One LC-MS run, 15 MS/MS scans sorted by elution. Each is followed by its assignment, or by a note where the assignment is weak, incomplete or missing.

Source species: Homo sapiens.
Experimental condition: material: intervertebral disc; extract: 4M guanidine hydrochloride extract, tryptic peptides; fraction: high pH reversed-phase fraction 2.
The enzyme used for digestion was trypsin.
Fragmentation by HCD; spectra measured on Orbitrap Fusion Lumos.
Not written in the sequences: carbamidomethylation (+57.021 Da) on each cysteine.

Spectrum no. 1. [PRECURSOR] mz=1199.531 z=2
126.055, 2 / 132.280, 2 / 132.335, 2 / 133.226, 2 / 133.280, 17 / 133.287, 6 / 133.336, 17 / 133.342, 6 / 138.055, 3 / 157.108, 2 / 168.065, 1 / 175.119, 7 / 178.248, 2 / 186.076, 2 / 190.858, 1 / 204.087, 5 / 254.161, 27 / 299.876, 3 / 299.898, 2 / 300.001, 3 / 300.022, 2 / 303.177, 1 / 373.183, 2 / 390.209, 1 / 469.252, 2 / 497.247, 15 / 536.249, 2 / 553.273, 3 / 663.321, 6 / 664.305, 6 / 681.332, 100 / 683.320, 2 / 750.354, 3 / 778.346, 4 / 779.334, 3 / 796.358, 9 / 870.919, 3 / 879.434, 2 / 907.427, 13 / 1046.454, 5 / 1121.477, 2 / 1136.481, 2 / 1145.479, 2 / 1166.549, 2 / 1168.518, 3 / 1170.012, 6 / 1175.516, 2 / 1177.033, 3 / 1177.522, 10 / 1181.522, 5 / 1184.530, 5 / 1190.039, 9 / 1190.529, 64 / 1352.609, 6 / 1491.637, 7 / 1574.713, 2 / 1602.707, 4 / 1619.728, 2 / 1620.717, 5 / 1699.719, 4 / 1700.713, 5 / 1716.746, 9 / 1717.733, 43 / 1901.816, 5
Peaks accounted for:
y1-H2O 157.108
y1 175.119
b2 254.161
y2 303.177
y3-NH3 373.183
y3 390.209
a5 469.252
b5 497.247
y4-NH3 536.249
y4 553.273
b7-H2O 663.321
b7-NH3 664.305
b7 681.332
y6-H2O 778.346
y6-NH3 779.334
y6 796.358
a9 879.434
b9 907.427
y8 1046.454
y21++ 1121.477
b12 1166.549
precursor-H2O++ 1190.529
b14 1352.609
y13 1491.637
a16 1574.713
b16 1602.707
b17-NH3 1699.719
y15-NH3 1700.713
b17 1716.746
y15 1717.733
y17 1901.816
Suggested sequence: RPGGEPSPEGTTGQ[Deamidated]SYNQ[Deamidated]YSQR 75% / RPGGEPSPEGTTGQ[Deamidated]SYN[Deamidated]QYSQR 25%
Source protein: Fibronectin (FN1, P02751)
Residues: 2426-2447

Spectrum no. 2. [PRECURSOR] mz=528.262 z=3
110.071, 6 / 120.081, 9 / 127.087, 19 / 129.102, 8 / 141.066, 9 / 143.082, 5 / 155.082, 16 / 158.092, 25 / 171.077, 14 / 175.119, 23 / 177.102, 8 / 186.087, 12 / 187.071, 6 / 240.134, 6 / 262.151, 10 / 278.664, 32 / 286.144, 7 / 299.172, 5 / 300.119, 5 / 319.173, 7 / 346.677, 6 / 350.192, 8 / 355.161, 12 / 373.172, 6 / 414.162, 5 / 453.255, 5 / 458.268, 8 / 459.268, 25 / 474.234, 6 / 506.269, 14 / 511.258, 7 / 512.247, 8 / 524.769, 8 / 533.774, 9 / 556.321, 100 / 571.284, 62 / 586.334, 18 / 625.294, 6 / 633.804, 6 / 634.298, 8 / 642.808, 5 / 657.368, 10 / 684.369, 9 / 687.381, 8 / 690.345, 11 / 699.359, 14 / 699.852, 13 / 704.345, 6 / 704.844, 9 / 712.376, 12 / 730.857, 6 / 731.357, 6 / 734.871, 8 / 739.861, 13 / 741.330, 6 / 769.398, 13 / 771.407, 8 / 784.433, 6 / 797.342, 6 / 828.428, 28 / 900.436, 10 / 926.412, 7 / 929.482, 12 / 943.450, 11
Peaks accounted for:
imm(H) 110.071
int PG-CO 127.087
int PG 155.082
a2 158.092
y1 175.119
b2 186.087
y5++ 278.664
b3 299.172
y4 459.268
y10-H2O++ 524.769
y10++ 533.774
y5 556.321
y11-H2O++ 633.804
y11-NH3++ 634.298
y11++ 642.808
y6 657.368
y12-H2O++ 690.345
y13++ 734.871
y7 771.407
y8 828.428
b8 926.412
y9 929.482
Suggested sequence: NALW[Dioxidation]HTGNTPGQVR 90%
Order not shown by the fragments: G11-V13

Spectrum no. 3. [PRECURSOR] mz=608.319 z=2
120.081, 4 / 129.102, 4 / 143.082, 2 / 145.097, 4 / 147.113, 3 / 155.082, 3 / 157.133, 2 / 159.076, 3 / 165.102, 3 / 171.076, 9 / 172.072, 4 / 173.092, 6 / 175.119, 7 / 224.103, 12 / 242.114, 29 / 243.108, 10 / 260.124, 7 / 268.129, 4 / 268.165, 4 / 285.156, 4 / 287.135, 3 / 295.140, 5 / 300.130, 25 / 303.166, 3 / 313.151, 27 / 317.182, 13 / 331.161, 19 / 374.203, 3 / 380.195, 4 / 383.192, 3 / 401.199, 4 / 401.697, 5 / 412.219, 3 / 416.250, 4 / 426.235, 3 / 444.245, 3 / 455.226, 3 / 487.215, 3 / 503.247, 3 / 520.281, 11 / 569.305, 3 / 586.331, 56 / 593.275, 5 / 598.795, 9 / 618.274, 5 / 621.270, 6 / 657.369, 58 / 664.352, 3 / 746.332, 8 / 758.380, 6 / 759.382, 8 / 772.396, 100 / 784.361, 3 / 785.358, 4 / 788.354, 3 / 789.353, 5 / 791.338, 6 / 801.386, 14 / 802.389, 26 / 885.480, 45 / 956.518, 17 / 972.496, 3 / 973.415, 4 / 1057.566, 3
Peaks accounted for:
int TA-CO 145.097
int TA-H2O 155.082
b2 159.076
int TA 173.092
y1 175.119
b3-H2O 242.114
b3 260.124
a4 303.166
b4-H2O 313.151
b4 331.161
int PSNL 412.219
a5 416.250
b5-H2O 426.235
b5 444.245
y10-H2O++ 520.281
y5-NH3 569.305
y5 586.331
y6 657.369
y7 772.396
y8 885.480
y9 956.518
y10 1057.566
Suggested sequence: ASTAIDAPSNLR 99%
Source protein: Fibronectin (FN1, P02751)
Residues: 1990-2001
Order not shown by the fragments: A1-S2, P8-L11

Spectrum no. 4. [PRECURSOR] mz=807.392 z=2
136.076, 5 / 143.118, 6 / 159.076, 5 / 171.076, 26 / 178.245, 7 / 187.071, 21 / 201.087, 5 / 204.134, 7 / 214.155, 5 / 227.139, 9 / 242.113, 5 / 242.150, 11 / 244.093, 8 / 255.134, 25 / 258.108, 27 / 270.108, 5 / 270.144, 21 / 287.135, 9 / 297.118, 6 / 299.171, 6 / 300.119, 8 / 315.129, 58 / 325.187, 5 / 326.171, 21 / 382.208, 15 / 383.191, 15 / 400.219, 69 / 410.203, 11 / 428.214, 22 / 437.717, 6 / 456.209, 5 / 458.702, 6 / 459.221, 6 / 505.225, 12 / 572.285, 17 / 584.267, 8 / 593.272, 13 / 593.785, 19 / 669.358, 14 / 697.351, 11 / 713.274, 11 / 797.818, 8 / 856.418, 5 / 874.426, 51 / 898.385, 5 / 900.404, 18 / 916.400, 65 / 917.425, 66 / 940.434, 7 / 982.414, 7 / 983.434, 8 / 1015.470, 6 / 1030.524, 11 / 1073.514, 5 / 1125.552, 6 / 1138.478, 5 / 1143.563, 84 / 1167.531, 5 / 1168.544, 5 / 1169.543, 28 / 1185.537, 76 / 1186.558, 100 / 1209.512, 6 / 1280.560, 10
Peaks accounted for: none made
Suggested sequence: no confident match

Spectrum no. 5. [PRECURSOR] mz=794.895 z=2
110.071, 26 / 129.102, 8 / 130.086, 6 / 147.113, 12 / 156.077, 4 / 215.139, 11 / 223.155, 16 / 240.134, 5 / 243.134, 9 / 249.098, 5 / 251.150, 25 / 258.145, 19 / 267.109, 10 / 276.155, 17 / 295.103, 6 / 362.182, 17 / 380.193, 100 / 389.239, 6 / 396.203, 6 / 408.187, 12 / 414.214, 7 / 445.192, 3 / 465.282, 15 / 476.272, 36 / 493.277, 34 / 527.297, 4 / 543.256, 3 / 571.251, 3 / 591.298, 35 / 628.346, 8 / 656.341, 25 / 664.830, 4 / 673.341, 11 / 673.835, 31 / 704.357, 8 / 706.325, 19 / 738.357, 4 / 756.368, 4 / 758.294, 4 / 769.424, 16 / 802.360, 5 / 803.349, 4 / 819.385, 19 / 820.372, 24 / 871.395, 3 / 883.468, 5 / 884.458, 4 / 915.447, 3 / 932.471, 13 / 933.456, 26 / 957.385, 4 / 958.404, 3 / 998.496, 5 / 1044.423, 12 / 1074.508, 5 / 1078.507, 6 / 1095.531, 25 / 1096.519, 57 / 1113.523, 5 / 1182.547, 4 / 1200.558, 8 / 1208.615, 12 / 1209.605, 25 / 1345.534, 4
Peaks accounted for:
imm(H) 110.071
y1-H2O 129.102
y1-NH3 130.086
y1 147.113
a2 215.139
int HL-CO 223.155
b2 243.134
int EH-H2O 249.098
int HL 251.150
y2-H2O 258.145
int EH 267.109
y2 276.155
b3-H2O 362.182
b3 380.193
y3 389.239
int HLY 414.214
int N[Deamidated]SIE 445.192
a4 465.282
y4 476.272
b4 493.277
int HLYL 527.297
int EHLY 543.256
y5 591.298
a5 628.346
b5 656.341
y11-H2O++ 664.830
y11++ 673.835
y6 706.325
y12++ 738.357
b6 769.424
y7-H2O 802.360
y7-NH3 803.349
y7 820.372
b7 883.468
y8-H2O 915.447
y8 933.456
b8 998.496
y9-H2O 1078.507
y9 1096.519
b9 1113.523
b10-H2O 1182.547
b10 1200.558
y10 1209.605
Suggested sequence: LEHLYLNN[Deamidated]N[Deamidated]SIEK 99%
Source protein: Prolargin (PRELP, P51888)
Residues: 313-325
Order not shown by the fragments: none

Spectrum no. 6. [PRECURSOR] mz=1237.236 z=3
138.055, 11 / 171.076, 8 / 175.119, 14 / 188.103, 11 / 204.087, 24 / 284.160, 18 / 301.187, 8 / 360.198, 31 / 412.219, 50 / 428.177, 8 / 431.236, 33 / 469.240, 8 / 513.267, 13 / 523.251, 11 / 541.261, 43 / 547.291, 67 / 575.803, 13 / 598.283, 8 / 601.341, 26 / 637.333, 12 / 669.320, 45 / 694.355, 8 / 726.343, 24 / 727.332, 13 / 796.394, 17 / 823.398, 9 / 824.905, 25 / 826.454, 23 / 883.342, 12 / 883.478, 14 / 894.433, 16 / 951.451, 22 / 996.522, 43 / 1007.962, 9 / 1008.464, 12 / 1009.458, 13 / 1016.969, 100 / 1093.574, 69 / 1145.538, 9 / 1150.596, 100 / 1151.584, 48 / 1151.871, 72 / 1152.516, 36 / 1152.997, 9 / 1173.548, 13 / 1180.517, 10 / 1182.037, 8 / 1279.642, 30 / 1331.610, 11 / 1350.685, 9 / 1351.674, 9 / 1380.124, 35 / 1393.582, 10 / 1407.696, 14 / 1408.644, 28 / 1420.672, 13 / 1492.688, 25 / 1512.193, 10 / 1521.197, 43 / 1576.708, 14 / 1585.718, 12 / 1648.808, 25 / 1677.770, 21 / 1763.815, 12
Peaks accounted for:
int P[Oxidation]G 171.076
y1 175.119
int P[Oxidation]GL 284.160
y3 360.198
int P[Oxidation]GLQ 412.219
b5 428.177
y4 431.236
int P[Oxidation]GLQG 469.240
a6 513.267
b6-H2O 523.251
b6 541.261
y11++ 547.291
y12++ 575.803
int P[Oxidation]P[Oxidation]GEKG 598.283
y6 601.341
b7 669.320
b8 726.343
y17++ 796.394
b9 823.398
y18++ 824.905
y8 826.454
y9 883.478
b10 894.433
b11 951.451
y10 996.522
y22-H2O++ 1007.962
y22-NH3++ 1008.464
y22++ 1016.969
y11 1093.574
y12 1150.596
b26++ 1180.517
y13 1279.642
y14 1350.685
y29++ 1380.124
y15 1407.696
y30++ 1408.644
y32++ 1492.688
y33-H2O++ 1512.193
y33++ 1521.197
y34-NH3++ 1576.708
y18 1648.808
b18 1677.770
y19 1763.815
Suggested sequence: AGEP[Oxidation]GLQGPAGP[Oxidation]P[Oxidation]GEKGEPGDDGPSGAEGPP[Oxidation]GPQGLAGQR 65% / AGEP[Oxidation]GLQGPAGPP[Oxidation]GEKGEP[Oxidation]GDDGPSGAEGPP[Oxidation]GPQGLAGQR 5%

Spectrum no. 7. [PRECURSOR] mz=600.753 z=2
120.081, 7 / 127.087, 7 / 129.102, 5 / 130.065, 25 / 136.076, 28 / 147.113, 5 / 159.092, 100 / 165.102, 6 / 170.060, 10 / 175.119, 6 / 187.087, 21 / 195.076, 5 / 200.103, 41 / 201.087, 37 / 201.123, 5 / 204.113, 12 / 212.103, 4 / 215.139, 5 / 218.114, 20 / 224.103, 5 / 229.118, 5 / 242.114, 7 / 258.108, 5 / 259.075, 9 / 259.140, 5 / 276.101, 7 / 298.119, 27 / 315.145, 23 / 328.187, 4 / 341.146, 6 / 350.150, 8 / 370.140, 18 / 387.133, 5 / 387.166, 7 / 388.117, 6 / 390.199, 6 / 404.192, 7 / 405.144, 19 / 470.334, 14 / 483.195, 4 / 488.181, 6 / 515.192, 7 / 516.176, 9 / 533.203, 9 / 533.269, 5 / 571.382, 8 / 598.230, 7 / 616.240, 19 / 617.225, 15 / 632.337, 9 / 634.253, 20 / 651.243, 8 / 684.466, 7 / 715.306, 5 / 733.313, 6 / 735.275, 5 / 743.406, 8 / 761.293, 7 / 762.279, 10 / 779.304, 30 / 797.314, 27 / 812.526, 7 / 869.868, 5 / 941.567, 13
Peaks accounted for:
imm(Y) 136.076
imm(W) 159.092
y2-H2O 200.103
y2-NH3 201.087
b2-CH4SO 212.103
y2 218.114
int EQ 258.108
b2-NH3 259.075
b2 276.101
int WQ 315.145
b3-CH4SO 341.146
int YW 350.150
b3-H2O 387.133
y3-NH3 387.166
b3-NH3 388.117
y3 404.192
b3 405.144
b4-H2O 515.192
b4-NH3 516.176
b4 533.203
b5-H2O 616.240
b5-NH3 617.225
b5 634.253
b6-CH4SO 733.313
b6-H2O 779.304
b6 797.314
Suggested sequence: QM[Oxidation]EQTYWQA 99%
Source protein: Cartilage oligomeric matrix protein (COMP, P49747)
Residues: 616-624
Order not shown by the fragments: Q1-M2, Q8-A9

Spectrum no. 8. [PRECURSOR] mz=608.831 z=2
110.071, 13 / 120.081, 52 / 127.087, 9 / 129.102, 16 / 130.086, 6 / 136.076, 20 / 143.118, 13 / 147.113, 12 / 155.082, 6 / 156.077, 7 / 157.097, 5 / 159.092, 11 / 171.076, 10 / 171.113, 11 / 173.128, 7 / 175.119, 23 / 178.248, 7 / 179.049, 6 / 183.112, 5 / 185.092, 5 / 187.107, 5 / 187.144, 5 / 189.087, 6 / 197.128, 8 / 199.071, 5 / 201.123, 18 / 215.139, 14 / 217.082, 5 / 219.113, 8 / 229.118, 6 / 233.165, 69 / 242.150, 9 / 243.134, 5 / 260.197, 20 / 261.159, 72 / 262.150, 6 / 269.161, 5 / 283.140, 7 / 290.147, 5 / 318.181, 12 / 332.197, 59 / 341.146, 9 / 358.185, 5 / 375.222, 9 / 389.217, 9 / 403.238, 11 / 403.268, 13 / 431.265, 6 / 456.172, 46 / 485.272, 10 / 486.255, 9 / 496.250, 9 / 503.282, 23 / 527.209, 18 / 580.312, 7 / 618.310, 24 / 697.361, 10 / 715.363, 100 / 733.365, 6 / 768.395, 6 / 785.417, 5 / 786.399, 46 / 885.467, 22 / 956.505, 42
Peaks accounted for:
imm(F) 120.081
y1-H2O 129.102
y1-NH3 130.086
int AV-CO 143.118
y1 147.113
int AV 171.113
int N[Deamidated]L-CO 201.123
int FA 219.113
int N[Deamidated]L 229.118
a2 233.165
int AVA 242.150
y2 260.197
b2 261.159
int FAV 318.181
b3 332.197
int PN[Deamidated]Q 341.146
y6++ 358.185
y3 375.222
int FAVA 389.217
a4 403.268
b4 431.265
int PN[Deamidated]QN[Deamidated] 456.172
y4-H2O 485.272
y4-NH3 486.255
y4 503.282
y5 618.310
b7-NH3 697.361
y6 715.363
y7 786.399
y8 885.467
y9 956.505
Suggested sequence: LFAVAPN[Deamidated]QN[Deamidated]LK 98%
Source protein: Collagen alpha-2(VI) chain (COL6A2, P12110)
Residues: 187-197
Order not shown by the fragments: L1-F2

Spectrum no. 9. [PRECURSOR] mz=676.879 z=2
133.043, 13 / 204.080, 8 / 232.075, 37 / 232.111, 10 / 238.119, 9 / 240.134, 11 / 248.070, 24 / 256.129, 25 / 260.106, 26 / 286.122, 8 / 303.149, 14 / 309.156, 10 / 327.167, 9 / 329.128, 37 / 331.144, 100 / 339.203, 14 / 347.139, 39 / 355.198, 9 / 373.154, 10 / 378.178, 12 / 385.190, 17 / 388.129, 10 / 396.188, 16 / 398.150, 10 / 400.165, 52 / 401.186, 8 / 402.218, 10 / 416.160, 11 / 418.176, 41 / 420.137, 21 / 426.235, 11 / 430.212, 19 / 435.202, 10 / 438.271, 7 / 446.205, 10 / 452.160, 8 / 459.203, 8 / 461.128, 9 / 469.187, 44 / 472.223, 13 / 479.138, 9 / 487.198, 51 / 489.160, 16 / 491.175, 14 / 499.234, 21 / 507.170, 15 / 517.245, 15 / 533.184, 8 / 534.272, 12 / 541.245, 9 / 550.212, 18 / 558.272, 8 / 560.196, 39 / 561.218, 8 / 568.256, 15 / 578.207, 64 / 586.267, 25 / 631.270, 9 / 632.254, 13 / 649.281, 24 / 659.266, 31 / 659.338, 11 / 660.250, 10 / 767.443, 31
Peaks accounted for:
y7 767.443
Suggested sequence: ATSVNIPDLLPGR 55%

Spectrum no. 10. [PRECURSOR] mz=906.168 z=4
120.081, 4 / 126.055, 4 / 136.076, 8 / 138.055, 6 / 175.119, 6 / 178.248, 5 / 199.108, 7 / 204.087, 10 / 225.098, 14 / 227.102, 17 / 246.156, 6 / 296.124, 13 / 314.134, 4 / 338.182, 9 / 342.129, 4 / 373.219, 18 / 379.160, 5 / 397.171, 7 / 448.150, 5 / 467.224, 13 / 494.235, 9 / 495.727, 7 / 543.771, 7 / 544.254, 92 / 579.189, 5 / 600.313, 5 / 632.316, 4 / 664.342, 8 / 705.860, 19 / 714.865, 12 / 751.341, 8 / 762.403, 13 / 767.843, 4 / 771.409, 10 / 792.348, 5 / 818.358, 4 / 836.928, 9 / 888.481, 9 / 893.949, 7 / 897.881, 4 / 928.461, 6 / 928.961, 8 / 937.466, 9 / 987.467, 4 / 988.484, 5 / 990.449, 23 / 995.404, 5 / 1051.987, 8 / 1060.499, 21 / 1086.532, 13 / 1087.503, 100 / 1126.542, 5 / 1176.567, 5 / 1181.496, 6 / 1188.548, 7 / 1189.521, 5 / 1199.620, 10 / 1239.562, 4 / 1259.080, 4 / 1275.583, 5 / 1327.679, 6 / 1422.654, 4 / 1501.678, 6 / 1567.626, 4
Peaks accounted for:
y1 175.119
int PT 199.108
b2 225.098
int EP 227.102
int PES-H2O 296.124
int PES 314.134
b3 338.182
int DPE 342.129
y3 373.219
int NSMD 448.150
b4 467.224
b9++ 494.235
y8++ 495.727
b10++ 543.771
y9++ 544.254
b11++ 600.313
y5 632.316
b12++ 664.342
b13-H2O++ 705.860
b13++ 714.865
y13++ 751.341
b14-H2O++ 762.403
b14++ 771.409
y6 792.348
b15++ 836.928
b16++ 893.949
b17-H2O++ 928.461
b17-NH3++ 928.961
b17++ 937.466
b9 987.467
y8 990.449
b19-NH3++ 1051.987
b19++ 1060.499
b10 1086.532
y9 1087.503
y10 1188.548
b11 1199.620
b23-NH3++ 1259.080
y11 1275.583
b12 1327.679
y13 1501.678
Suggested sequence: SHLEPTNHAVIQTLMNSMDPESTPPTCCVPTR isolated at M+1 99%
Source protein: Growth/differentiation factor 5 (GDF5, P43026)
Residues: 439-470
Order not shown by the fragments: S1-H2, P5-A9, M18-D19, P20-E21, P25-T26, C28-V29, P30-T31

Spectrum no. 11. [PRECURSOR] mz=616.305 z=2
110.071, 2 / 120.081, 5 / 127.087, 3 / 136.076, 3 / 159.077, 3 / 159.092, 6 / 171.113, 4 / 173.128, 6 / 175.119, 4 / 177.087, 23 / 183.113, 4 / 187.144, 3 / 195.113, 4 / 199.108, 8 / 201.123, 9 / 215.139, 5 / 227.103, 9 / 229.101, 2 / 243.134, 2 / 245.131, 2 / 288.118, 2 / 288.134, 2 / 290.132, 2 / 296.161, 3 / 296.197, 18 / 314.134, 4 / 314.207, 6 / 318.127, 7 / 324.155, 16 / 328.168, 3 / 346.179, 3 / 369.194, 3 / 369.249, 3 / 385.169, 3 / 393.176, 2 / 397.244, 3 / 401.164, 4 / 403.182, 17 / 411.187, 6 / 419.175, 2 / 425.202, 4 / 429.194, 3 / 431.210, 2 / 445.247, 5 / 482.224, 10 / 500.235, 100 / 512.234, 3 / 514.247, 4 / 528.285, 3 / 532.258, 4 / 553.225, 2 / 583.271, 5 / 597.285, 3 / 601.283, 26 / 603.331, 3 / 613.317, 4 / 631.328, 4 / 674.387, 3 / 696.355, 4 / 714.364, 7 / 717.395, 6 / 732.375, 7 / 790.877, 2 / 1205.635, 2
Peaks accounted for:
y2-H2O 159.077
imm(W) 159.092
int TP-CO 171.113
a2 173.128
y2 177.087
b2-H2O 183.113
int TI-CO 187.144
int PP 195.113
int TP 199.108
b2 201.123
int TI 215.139
int PE 227.103
int IM 245.131
y3-H2O 288.118
int WT 288.134
int MW-CO 290.132
int TPP 296.161
b3-H2O 296.197
int PES 314.134
b3 314.207
int MW 318.127
int PPE 324.155
int TIM-H2O 328.168
int TIM 346.179
y4-H2O 385.169
int MWT-H2O 401.164
y4 403.182
int PPES 411.187
int MWT 419.175
int TPPE 425.202
int IMW 431.210
b4 445.247
y5-H2O 482.224
y5 500.235
int TIMW 532.258
y6-H2O 583.271
y6 601.283
a5 603.331
b5-H2O 613.317
b5 631.328
b6-H2O 714.364
b6 732.375
Suggested sequence: VTIMWTPPESA 99%
Source protein: Fibronectin (FN1, P02751)
Residues: 923-933
Order not shown by the fragments: V1-T2, P8-E9, S10-A11

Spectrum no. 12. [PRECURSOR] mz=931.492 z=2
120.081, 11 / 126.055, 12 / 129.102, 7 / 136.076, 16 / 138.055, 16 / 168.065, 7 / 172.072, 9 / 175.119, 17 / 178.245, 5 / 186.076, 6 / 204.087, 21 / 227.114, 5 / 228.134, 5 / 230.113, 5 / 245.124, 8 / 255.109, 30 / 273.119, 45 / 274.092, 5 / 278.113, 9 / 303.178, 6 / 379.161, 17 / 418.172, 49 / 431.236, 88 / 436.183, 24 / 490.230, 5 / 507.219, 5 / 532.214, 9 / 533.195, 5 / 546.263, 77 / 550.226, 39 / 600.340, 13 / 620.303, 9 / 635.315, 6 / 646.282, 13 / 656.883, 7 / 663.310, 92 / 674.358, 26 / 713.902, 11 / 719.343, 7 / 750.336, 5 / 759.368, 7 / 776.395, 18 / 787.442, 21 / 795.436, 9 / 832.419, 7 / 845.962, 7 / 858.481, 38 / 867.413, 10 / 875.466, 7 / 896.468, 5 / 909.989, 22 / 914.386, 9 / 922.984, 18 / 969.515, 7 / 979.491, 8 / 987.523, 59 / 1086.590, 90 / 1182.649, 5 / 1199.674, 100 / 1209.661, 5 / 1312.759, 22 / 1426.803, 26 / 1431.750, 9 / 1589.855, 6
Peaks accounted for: none made
Suggested sequence: not identified

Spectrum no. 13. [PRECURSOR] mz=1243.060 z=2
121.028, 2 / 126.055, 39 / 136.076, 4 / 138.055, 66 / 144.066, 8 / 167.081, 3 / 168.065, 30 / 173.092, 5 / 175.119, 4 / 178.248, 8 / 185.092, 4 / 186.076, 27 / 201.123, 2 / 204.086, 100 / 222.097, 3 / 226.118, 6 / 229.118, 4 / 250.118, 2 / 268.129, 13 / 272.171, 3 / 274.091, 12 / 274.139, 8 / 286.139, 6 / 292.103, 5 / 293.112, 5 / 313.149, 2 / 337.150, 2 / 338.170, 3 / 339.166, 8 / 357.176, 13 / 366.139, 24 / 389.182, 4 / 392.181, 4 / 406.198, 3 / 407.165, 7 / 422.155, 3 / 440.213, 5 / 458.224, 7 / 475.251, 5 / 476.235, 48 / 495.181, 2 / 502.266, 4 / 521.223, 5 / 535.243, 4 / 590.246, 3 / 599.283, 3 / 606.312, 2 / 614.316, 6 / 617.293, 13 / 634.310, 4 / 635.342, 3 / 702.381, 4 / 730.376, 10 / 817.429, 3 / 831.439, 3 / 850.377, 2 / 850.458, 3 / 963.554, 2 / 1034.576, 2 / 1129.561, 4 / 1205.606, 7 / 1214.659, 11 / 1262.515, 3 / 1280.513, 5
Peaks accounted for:
imm(Y) 136.076
y2-H2O 173.092
a2 201.123
b2 229.118
y3-H2O 274.139
b3 392.181
y5-H2O 458.224
y5 476.235
b4 521.223
a5 606.312
b5 634.310
y8 817.429
b7 850.377
y11 1205.606
b11-H2O 1262.515
b11 1280.513
Suggested sequence: VEYELSEEGDEPQYLDLPSTAT 90%
Source protein: Fibronectin (FN1, P02751)
Residues: 752-773
Order not shown by the fragments: V1-E2, S6-E7, E8-E11, P12-Y14, L15-L17, P18-T22

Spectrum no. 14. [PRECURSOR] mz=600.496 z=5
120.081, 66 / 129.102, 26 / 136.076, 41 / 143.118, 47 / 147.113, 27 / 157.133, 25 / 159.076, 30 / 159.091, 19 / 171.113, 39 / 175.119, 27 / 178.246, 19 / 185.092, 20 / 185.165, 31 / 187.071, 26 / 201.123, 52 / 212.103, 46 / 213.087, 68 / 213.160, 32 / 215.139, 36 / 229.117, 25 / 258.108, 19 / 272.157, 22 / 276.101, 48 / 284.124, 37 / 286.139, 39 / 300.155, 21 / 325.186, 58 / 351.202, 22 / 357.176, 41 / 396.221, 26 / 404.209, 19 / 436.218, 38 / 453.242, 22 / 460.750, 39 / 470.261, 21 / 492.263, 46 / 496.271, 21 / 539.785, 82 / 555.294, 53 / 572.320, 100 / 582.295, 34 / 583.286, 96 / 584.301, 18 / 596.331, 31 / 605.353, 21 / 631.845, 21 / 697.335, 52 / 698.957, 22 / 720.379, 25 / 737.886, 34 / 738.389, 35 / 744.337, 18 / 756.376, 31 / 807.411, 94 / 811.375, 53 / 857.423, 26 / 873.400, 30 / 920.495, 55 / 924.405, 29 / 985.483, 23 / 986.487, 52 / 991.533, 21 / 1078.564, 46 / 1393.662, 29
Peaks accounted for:
y1-H2O 129.102
a2 143.118
y1 147.113
b2 171.113
int ADA 258.108
int PN[Deamidated]A 284.124
b3 286.139
int DAL 300.155
b4 357.176
y7++ 404.209
y8++ 460.750
b5 470.261
y4 492.263
y9++ 496.271
y10++ 539.785
y11++ 596.331
y5 605.353
y12++ 631.845
b14++ 697.335
y6 720.379
y14++ 737.886
y14++ isotope 738.389
y7 807.411
b16++ 811.375
y8 920.495
y9 991.533
y10 1078.564
b14 1393.662
Suggested sequence: VADALTN[Deamidated]AVAHVDDMPN[Deamidated]ALSALSDLHAHK 60%

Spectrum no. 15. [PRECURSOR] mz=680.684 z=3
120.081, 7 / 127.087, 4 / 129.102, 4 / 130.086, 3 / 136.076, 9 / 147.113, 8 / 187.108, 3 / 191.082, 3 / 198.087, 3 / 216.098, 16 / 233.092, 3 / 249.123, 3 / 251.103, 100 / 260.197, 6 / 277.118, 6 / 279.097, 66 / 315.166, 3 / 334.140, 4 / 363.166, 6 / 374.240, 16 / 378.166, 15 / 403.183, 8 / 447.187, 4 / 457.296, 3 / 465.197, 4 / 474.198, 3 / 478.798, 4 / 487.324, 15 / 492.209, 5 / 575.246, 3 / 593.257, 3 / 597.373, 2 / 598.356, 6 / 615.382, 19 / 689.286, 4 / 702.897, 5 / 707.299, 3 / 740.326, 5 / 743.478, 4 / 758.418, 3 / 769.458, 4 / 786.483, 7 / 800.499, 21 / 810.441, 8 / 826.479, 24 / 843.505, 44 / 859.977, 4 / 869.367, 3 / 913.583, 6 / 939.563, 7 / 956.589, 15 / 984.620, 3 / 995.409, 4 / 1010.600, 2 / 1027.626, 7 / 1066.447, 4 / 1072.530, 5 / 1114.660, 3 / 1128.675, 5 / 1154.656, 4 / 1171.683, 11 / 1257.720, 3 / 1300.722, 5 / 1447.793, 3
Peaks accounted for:
imm(F) 120.081
y1-H2O 129.102
y1-NH3 130.086
imm(Y) 136.076
y1 147.113
int VS 187.108
int SQ-H2O 198.087
int SQ 216.098
int FE-CO 249.123
a2 251.103
y2 260.197
int FE 277.118
b2 279.097
int VSQ 315.166
int FEG 334.140
int SQF 363.166
y3 374.240
b3 378.166
b4-H2O 447.187
b4 465.197
y8++ 478.798
y4 487.324
int SQFE 492.209
b5-H2O 575.246
b5 593.257
y5-NH3 598.356
y5 615.382
b6 740.326
y6-NH3 769.458
y6 786.483
y7-NH3 826.479
y7 843.505
b7 869.367
y8-NH3 939.563
y8 956.589
b9-H2O 995.409
y9-NH3 1010.600
y9 1027.626
b10-H2O 1066.447
y10 1114.660
y11-NH3 1154.656
y11 1171.683
y12 1300.722
y13 1447.793
Suggested sequence: DYVSQFEGSALGK[Carbamyl]QLNLK 90%
Source protein: Apolipoprotein A-I (APOA1, P02647)
Residues: 52-69
Order not shown by the fragments: D1-Y2